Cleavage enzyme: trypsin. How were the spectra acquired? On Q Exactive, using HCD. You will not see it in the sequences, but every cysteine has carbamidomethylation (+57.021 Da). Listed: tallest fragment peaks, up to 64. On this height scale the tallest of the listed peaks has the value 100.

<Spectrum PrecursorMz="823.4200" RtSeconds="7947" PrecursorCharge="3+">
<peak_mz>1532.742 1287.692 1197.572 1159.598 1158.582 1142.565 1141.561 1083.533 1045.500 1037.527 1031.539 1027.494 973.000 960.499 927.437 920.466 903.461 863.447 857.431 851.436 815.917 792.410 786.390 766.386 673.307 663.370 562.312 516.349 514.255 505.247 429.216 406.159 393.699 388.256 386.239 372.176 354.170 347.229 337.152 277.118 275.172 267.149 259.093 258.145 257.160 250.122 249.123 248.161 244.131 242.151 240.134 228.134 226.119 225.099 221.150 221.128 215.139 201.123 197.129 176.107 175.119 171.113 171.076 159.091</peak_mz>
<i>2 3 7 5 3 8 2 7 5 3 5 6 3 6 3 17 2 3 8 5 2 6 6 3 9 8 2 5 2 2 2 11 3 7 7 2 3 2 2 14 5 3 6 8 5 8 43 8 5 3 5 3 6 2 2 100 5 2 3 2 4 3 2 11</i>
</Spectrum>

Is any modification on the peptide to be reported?
No, none.

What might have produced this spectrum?
TFFEELAVEDKQAGEEEKLQK
Conf.: very likely, 90%

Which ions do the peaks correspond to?
mz,ion
171.11,int(AV)
221.13,a2
242.15,int(LQ)
244.13,int(DK)
249.12,b2
257.16,y2-18
258.15,y2-17
259.09,int(EE)
275.17,y2
277.12,int(FE)
372.18,int(EEL)
388.26,y3
406.16,int(FEE)
516.35,y4
766.39,y13(2+)
815.92,y14(2+)
851.44,y15(2+)
960.50,y8
1031.54,y9
1142.57,y10-17
1159.60,y10
1287.69,y11

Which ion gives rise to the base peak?
Peak m/z 221.128 -> a2: the first 2 residues (TF), charge 1+, minus CO.

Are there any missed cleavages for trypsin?
2, located after K11 and K18.

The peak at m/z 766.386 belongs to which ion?
m/z 766.386 is identified as y13(2+), representing the last 13 residues (EDKQAGEEEKLQK), charge 2+.